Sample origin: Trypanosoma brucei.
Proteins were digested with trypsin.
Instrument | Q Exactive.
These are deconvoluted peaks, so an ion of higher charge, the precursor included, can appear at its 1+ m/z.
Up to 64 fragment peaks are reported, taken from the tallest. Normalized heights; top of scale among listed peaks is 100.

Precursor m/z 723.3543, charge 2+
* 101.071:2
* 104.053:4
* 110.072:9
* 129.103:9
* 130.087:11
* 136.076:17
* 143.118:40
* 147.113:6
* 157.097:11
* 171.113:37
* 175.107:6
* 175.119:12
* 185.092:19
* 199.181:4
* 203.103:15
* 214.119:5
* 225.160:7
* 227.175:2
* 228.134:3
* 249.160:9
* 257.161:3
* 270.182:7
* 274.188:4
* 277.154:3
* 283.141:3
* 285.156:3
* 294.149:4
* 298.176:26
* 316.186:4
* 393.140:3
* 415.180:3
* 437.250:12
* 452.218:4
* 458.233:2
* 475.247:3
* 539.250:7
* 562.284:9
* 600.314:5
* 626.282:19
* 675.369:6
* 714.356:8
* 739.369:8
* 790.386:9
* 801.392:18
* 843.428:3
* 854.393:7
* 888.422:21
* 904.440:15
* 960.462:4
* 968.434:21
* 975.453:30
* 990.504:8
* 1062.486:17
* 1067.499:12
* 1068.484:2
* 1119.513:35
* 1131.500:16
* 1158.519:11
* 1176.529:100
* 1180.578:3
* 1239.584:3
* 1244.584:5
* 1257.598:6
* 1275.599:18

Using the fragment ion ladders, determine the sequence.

In neutral form, the 2+ precursor at m/z 723.3543 has a mass of 1444.694 Da.

From the C-terminus, the y series, with water plus one proton (19.018) as its origin:
y1 175.119: +156.101 = R
y2 274.188: +99.069 = V
y3 437.250: +163.062 = Y
y4 600.314: +163.064 = Y
y5 714.356: +114.042 = N
y6 801.392: +87.036 = S
y7 888.422: +87.030 = S
y8 975.453: +87.031 = S
y9 1062.486: +87.033 = S
y10 1119.513: +57.027 = G
y11 1176.529: +57.016 = G
y12 1275.599: +99.070 = V
The whole peptide (MH+) lies 170.10 above the last y ion, matching perhaps A + V, or G + L/I (order unknown)

b ions read from the N-terminal end; the starting point is a proton (1.007):
b2 171.113: +170.106 = perhaps A + V, or G + L/I (order unknown)
b3 270.182: +99.069 = V

The steps fix <gap 170.106>VGGSSSSNYYVR, where a mass stands for residues that they leave open.

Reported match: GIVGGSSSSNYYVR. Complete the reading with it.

The gap of 170.106 is GI, calculated 170.106.
The whole peptide comes to 1444.695 Da, against 1444.694 measured.

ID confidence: 0.99
Matched peaks: VG-CO internal (129.103), immonium Y (136.076), a2 (143.118), VG internal (157.097), b2 (171.113), y1 (175.119), VGG internal (214.119), y2-NH3 (257.161), b3 (270.182), y2 (274.188), y3 (437.250), y4 (600.314), y5 (714.356), y6 (801.392), y7 (888.422), y8 (975.453), y9 (1062.486), y10 (1119.513), y11-H2O (1158.519), y11 (1176.529), y12-H2O (1257.598), y12 (1275.599)